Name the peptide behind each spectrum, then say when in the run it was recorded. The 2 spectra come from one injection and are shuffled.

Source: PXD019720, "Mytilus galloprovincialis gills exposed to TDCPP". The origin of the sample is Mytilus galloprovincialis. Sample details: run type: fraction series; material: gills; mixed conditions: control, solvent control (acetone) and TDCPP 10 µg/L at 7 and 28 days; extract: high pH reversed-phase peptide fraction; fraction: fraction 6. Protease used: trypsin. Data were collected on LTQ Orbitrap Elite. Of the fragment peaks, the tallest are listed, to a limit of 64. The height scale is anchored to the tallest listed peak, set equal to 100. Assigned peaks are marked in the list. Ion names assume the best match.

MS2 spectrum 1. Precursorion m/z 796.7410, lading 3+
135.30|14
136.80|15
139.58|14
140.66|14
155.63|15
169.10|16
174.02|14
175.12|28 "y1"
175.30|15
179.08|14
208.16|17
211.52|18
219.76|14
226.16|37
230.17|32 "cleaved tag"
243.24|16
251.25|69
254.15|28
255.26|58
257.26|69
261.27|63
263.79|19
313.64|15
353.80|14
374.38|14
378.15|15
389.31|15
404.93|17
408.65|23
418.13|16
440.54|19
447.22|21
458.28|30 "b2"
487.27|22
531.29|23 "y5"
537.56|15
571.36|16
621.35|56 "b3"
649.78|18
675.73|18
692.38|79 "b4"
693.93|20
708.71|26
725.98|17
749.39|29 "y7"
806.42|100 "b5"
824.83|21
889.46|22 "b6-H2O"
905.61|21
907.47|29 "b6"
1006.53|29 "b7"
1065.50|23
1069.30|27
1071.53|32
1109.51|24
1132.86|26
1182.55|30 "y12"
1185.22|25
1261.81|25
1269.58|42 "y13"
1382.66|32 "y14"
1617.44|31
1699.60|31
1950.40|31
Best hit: [+229.1629]-DLYANTVLSGGSTMFAGIADR
Conf.: high, 99%
Other possibilities: none found
RT: 195.8 min

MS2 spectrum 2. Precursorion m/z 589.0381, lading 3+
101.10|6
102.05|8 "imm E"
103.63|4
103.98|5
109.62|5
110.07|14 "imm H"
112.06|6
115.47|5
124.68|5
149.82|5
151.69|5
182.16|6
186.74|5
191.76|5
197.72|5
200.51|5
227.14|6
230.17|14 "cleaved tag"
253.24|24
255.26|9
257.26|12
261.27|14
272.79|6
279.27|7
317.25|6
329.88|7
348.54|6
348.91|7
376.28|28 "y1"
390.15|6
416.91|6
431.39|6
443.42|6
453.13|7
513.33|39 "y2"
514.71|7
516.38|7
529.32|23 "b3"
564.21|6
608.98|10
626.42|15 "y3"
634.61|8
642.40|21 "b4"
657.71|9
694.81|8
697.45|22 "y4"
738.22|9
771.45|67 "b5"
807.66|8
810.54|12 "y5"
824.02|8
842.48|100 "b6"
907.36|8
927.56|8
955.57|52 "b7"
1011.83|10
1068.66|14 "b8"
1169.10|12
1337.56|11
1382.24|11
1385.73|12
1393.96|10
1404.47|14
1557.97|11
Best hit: [+229.1629]-LGEIEAILALHK[+229.1629]
Conf.: high, 99%
Other possibilities: none found
RT: 186.2 min